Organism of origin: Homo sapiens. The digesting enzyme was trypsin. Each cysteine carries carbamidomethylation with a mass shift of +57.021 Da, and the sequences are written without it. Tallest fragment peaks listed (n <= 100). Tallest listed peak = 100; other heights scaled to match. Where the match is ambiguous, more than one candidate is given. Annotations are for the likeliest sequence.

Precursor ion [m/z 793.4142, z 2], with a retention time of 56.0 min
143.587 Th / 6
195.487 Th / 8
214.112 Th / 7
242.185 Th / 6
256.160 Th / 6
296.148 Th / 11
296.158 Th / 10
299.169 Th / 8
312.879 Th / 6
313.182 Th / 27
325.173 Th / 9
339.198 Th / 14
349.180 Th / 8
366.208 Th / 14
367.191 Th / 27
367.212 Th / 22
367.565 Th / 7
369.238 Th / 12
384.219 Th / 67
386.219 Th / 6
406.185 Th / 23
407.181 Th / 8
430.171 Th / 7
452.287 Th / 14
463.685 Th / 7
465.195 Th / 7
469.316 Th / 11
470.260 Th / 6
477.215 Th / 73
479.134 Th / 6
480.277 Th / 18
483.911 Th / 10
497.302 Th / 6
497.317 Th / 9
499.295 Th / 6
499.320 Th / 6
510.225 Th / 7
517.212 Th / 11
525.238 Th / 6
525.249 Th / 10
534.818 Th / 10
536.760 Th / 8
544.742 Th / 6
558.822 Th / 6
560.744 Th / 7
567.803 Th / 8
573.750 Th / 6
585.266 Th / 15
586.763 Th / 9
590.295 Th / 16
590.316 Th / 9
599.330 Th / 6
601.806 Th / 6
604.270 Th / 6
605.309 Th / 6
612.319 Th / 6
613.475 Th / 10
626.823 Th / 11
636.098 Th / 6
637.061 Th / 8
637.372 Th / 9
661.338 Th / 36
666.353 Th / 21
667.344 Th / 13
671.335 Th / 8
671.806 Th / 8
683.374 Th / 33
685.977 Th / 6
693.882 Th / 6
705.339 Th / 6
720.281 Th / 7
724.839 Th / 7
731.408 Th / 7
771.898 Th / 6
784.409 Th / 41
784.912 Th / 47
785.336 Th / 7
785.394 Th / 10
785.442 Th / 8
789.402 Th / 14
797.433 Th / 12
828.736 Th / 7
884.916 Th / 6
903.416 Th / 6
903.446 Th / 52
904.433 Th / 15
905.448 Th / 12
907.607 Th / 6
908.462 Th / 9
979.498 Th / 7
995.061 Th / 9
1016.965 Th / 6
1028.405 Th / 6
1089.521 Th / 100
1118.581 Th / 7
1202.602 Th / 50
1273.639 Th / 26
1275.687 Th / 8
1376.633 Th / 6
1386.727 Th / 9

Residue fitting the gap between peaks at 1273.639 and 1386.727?
gap=113.088; residue=leucine or isoleucine (L/I); residue mass=113.084

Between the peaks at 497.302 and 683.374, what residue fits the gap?
The observed gap, 186.072, agrees with the residue mass of tryptophan (W), 186.079.

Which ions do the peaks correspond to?
y3 +ACR 406.185, y4 +A 477.215, y5 +L 590.316, y6 +A 661.338, y7 +Q 789.402, y8 +N 903.446, y9 +W 1089.521, y10 +L 1202.602, y10^2 601.806, y11 +A 1273.639, y12 +L 1386.727, y12^2 693.882, b3 +QAL 313.182, b4 +A 384.219, b5 +L 497.302, b6 +W 683.374, b7 +N 797.433, y9-17^2 536.760, b3-17 296.158, b4-18 366.208, b4-17 367.191, b5-17 480.277, b6-17 666.353, b8-17 908.462, b9-17 979.498, precursor-18^2 784.409, precursor-17^2 784.912

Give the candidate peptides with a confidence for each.
QALALWNQALAACR
Est. probability: 0.99
Could also be: nothing close

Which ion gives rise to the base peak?
Identity of m/z 1089.521: y9 - the last 9 residues (WNQALAACR), charge 1+.

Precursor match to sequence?
The theoretical m/z is 793.4170, which gives an error of -3.6 ppm.

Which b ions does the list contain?
b3, b4, b5, b6 and b7.